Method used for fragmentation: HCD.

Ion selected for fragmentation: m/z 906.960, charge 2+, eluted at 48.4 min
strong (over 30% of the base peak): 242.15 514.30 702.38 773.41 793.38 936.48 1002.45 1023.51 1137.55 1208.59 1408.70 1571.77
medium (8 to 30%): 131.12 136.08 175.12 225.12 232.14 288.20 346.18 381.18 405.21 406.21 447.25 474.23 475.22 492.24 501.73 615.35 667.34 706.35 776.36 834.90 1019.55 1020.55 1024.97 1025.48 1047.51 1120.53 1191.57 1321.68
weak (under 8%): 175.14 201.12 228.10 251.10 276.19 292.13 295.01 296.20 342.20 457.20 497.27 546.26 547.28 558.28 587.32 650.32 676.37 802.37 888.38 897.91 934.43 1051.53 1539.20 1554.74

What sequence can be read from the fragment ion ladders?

Precursor at m/z 906.960 and 2+, hence neutral mass 1811.905 Da.

y series, read from the C-terminus, starting from water plus a proton (19.018):
y1 175.12: +156.10 = R
y2 288.20: +113.08 = L/I
y4 514.30: +226.10 = a gap consistent with E + P
y5 615.35: +101.05 = T
y6 702.38: +87.03 = S
y7 773.41: +71.03 = A
y8 936.48: +163.07 = Y
y9 1023.51: +87.03 = S
y10 1137.55: +114.04 = N
y11 1208.59: +71.04 = A
y12 1321.68: +113.09 = L/I
y13 1408.70: +87.02 = S
y14 1571.77: +163.07 = Y
Intact peptide (MH+) less the final y ion: 241.14 = a gap consistent with L/I + Q

We read the b series from the N-terminus, starting from a proton (1.007):
b2 242.15: +241.14 = a gap consistent with L/I + Q
b3 405.21: +163.06 = Y
b4 492.24: +87.03 = S
b6 676.37: +184.13 = a gap consistent with A + L/I

Reading, N- to C-terminus: (241.14 Da)YSLANSYAST(226.10 Da)LR (unresolved stretches are given as masses). L stands for leucine or isoleucine, which have the same mass.

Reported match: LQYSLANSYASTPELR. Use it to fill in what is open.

241.14 Da is LQ, whose residues add up to 241.143.
226.10 Da is PE, whose residues add up to 226.095.
Peptide mass: 1811.905 Da (calculated).

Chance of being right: 99%
Matched peaks:
m/z 242.15: b2
m/z 1208.59: y11
m/z 1137.55: y10
m/z 514.30: y4
m/z 773.41: y7
m/z 1023.51: y9
m/z 936.48: y8
m/z 1408.70: y13
m/z 1571.77: y14
m/z 702.38: y6
m/z 1321.68: y12
m/z 615.35: y5
m/z 288.20: y2
m/z 474.23: b4-H2O
m/z 225.12: b2-NH3
m/z 405.21: b3
m/z 1191.57: y11-NH3
m/z 492.24: b4
m/z 175.12: y1
m/z 1120.53: y10-NH3
m/z 475.22: b4-NH3
m/z 136.08: Imm-Y
m/z 587.32: b5-H2O
m/z 497.27: y4-NH3
m/z 251.10: int. YS
m/z 201.12: int. SL
m/z 676.37: b6
m/z 292.13: int. QY
m/z 1554.74: y14-NH3